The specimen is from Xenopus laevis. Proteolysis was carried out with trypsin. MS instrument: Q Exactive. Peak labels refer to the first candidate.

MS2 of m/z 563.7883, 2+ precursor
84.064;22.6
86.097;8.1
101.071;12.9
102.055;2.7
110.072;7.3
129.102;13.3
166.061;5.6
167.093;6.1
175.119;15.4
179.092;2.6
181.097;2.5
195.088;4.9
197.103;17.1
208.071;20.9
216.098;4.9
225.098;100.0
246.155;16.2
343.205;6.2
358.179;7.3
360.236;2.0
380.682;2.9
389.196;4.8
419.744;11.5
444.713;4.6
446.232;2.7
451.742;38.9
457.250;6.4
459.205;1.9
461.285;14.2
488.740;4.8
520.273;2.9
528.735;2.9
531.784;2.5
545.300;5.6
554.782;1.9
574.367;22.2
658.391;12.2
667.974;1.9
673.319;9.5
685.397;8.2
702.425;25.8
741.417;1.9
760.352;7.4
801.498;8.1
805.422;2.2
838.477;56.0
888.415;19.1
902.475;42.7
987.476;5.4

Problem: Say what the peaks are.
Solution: 175.119: y(1), 246.155: y(2), 446.232: y(4), 545.300: y(5), 658.391: y(6), 805.422: y(7), 902.475: y(8), 451.742: y(8)^2+, 520.273: y(9)^2+, 225.098: b(2), 838.477: y(8)-CH4SO, 419.744: y(8)-CH4SO^2+, 197.103: a(2), 531.784: parent-CH4SO^2+, 554.782: parent-H2O^2+, 358.179: internal PM[+15.9949]L, 457.250: internal PM[+15.9949]LV, 86.097: immonium L/I, 102.055: immonium E, 110.072: immonium H

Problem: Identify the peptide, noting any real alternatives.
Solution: SHPM[+15.9949]LVAEAR, probability 99%